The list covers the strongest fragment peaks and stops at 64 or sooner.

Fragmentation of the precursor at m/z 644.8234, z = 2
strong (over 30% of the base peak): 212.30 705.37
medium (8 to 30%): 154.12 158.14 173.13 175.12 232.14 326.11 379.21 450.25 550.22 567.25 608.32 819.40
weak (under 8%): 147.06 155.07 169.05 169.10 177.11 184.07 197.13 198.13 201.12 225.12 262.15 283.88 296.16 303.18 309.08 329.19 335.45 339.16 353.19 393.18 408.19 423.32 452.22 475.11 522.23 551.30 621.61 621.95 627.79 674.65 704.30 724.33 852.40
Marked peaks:
- y1, 175.12
- b2-NH3, 225.12
- y2, 232.14
- b3-NH3, 339.16
- y7++, 353.19
- y3, 379.21
- y4, 450.25
- b4-H2O, 452.22
- y5, 551.30
- b5-NH3, 567.25
- y6, 608.32
- y7, 705.37
- y8, 819.40
Sequence: QLNNNPGTAFGR
P(correct): 0.99
Mods: none
Mass error: +0.2 ppm
Explained intensity: 49%
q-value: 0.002
From protein: RRM domain-containing protein (CHLRE_02g104650v5, A0A2K3E2H4)
Position in protein: 815-826
Organism: Chlamydomonas reinhardtii
Residues whose order the peaks leave open: Q1-N4

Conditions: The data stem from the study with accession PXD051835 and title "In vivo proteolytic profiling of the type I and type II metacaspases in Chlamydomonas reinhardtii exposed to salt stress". Sample origin: Chlamydomonas reinhardtii. Peptides were generated by digestion with trypsin. MS used: Q Exactive HF.